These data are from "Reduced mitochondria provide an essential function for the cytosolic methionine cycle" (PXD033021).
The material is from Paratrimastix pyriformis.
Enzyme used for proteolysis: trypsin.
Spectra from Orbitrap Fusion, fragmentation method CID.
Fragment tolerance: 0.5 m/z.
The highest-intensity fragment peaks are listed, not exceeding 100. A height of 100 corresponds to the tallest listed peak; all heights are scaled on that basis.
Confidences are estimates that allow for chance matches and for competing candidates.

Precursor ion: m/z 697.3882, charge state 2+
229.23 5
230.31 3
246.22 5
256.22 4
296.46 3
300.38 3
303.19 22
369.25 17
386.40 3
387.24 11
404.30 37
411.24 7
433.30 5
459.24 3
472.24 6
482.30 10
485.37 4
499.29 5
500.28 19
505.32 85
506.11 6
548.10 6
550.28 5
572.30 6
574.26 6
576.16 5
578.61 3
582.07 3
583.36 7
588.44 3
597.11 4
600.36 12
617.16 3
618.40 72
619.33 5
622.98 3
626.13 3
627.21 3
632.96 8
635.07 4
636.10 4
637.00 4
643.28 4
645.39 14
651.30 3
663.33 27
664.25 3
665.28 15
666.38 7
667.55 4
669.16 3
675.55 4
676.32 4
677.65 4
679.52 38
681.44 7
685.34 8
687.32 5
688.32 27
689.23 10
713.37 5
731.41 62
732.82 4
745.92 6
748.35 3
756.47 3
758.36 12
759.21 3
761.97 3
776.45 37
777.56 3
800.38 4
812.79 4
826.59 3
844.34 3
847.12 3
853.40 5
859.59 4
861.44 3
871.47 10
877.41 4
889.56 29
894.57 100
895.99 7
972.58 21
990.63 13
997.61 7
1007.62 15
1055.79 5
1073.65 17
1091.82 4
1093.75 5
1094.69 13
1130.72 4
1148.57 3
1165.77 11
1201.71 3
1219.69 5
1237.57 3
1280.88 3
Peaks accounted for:
y8+	894.57
y5+	505.32
y6+	618.40
y7+	731.41
y4+	404.30
b7+	776.45
b8+	889.56
prec-H2O++	688.32
b6+	663.33
y3+	303.19
b9-H2O+	972.58
b5+	500.28
b4-H2O+	369.25
b10-H2O+	1073.65
y9+	1007.62
b6-H2O+	645.39
y10+	1094.69
b9+	990.63
b7-H2O+	758.36
y6-H2O+	600.36
b4+	387.24
y11+	1165.77
b8-H2O+	871.47
b5-H2O+	482.30
a5+	472.24
y6+ iso1	619.33
b12+	1219.69
y2+	246.22
b11-H2O+	1130.72
b7-H2O+ iso1	759.21
b12-H2O+	1201.71
b7+ iso1	777.56
b6+ iso1	664.25
b11+	1148.57
Proposed peptide: IDASLYLITTGAR, confident
Modifications: none
Precursor mass error: +0.4 ppm
Explained intensity: 68%
Bond coverage: 11 of 12
Neutral mass: 1392.762 Da
Stretches of unproven order: I1-D2